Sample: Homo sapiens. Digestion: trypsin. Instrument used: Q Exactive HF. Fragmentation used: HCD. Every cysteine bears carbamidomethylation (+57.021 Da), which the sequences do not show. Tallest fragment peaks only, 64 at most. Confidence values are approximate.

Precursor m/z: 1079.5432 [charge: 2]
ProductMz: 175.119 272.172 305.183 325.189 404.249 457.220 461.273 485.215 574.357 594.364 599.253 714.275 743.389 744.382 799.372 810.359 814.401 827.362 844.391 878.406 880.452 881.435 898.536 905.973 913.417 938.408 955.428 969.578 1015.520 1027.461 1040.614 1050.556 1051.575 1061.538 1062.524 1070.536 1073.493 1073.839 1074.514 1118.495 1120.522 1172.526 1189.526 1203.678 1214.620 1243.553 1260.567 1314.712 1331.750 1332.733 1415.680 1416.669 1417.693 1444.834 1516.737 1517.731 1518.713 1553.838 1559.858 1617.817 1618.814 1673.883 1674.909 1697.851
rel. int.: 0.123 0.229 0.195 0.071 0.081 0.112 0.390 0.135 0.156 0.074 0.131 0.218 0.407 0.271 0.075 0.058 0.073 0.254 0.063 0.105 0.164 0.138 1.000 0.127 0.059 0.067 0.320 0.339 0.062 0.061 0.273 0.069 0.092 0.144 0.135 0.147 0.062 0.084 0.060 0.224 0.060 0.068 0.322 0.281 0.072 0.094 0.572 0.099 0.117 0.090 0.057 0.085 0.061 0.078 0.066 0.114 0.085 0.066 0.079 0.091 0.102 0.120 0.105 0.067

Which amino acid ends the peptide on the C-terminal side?
Lysine, symbol K.

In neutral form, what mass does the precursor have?
M = (m/z − 1.00728) × 2 = 2157.072 Da.

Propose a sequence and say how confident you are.
FAEHNDLQYAAPGGLIGVGTK
Match confidence: good
Alternatives: n/a

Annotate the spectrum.
* 305.183 = y3
* 404.249 = y4
* 461.273 = y5
* 574.357 = y6
* 898.536 = y10
* 969.578 = y11
* 1040.614 = y12
* 1203.678 = y13
* 1331.750 = y14
* 1444.834 = y15
* 1559.858 = y16
* 1673.883 = y17
* 905.973 = y18^2+
* 485.215 = b4
* 599.253 = b5
* 714.275 = b6
* 827.362 = b7
* 955.428 = b8
* 1118.495 = b9
* 1189.526 = b10
* 1260.567 = b11
* 1697.851 = b16
* 1314.712 = y14-NH3
* 938.408 = b8-NH3
* 1243.553 = b11-NH3
* 457.220 = a4
* 799.372 = a7
* 1070.536 = parent-H2O^2+
* 325.189 = internal-PGGL

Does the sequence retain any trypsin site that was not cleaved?
It has none.

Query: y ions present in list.
y3, y4, y5, y6, y10, y11, y12, y13, y14, y15, y16, y17 and y18.

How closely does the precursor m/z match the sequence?
Compared with the calculated m/z (1079.5500), the error amounts to -6.3 ppm.

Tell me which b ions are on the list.
b4, b5, b6, b7, b8, b9, b10, b11 and b16.